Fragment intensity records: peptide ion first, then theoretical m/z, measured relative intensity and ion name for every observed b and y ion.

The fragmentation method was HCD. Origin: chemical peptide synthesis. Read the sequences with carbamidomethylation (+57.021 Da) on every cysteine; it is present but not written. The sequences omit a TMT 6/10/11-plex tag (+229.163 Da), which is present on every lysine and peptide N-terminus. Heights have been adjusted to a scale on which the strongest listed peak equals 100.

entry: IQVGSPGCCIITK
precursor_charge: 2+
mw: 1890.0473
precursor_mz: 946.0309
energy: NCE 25
mass_to_charge: [343.2543, 376.2757, 471.3128, 477.3234, 570.3813, 589.3172, 590.4075, 627.4027, 703.4915, 714.4348, 1023.5529, 1028.5397, 1080.5743, 1177.6271, 1188.5703, 1264.6591, 1301.6543, 1321.6805, 1414.7384, 1420.7490, 1515.7861, 1548.8075]
I: [60, 44, 53, 43, 60, 9, 22, 28, 7, 89, 5, 6, 7, 100, 9, 20, 16, 66, 28, 28, 20, 34]
ann: ["b1", "y1", "b2", "y2", "b3", "y8²⁺", "y3", "b4", "y4", "b5", "y6", "b8", "y7", "y8", "b9", "y9", "b10", "y10", "b11", "y11", "b12", "y12"]

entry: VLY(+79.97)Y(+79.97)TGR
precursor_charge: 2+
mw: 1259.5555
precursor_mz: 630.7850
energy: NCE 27
mass_to_charge: [175.1190, 232.1404, 329.2386, 333.1881, 442.3227, 576.2178, 685.3524, 819.2474, 928.3820, 932.3315, 1029.4297, 1086.4512]
I: [55, 51, 100, 6, 29, 6, 12, 19, 18, 71, 26, 35]
ann: ["y1", "y2", "b1", "y3", "b2", "y4", "b3", "y5", "b4", "y6", "b5", "b6"]

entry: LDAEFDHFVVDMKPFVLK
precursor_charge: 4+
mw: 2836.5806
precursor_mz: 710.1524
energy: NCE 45
mass_to_charge: [343.2543, 376.2757, 458.2812, 489.3598, 529.2612, 529.3184, 588.4282, 595.4073, 602.7955, 658.3609, 660.9276, 718.4410, 735.4966, 759.3773, 767.9752, 805.4293, 817.5094, 832.5494, 920.4563, 1057.5151]
I: [11, 26, 38, 17, 18, 12, 10, 4, 4, 49, 6, 3, 5, 1, 4, 13, 3, 32, 100, 3]
ann: ["b1", "y1", "b2", "y2", "b7²⁺", "b3", "y3", "y6²⁺", "b8²⁺", "b4", "y7²⁺", "y8²⁺", "y4", "b11²⁺", "y9²⁺", "b5", "y10²⁺", "y5", "b6", "b7"]